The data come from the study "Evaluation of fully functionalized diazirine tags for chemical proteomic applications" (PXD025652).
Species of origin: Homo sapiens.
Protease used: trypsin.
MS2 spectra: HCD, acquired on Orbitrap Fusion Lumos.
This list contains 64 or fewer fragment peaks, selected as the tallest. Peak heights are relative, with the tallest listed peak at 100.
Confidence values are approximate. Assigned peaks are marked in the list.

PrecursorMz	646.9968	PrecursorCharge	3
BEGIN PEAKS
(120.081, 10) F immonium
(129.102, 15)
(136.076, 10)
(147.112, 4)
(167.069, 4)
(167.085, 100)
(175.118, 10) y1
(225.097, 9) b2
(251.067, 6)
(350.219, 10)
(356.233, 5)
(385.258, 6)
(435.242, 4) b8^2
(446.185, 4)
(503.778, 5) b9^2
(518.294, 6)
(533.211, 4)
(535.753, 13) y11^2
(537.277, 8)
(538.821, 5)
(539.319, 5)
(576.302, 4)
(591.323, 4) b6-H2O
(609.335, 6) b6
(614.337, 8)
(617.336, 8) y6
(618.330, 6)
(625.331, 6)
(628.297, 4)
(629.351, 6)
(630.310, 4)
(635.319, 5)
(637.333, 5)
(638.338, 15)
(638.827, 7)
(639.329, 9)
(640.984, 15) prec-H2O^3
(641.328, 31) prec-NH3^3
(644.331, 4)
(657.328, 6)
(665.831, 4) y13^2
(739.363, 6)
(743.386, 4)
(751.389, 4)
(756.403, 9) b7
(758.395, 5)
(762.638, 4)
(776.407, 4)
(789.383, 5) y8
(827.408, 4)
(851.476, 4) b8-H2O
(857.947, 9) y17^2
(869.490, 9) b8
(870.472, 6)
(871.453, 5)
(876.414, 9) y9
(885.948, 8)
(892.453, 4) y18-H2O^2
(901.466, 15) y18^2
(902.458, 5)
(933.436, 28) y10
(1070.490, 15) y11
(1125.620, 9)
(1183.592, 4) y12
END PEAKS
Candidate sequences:
1) HSASLIFLHGSGDSGQGLR, almost certain, 99%
PTMs: none | Theoretical neutral mass: 1937.9708 Da | Share of listed intensity explained: 40% | Backbone bonds with an ion: 10 of 18 | Species: Homo sapiens | Residues whose order the peaks leave open: A3-I6, G12-D13, S14-L18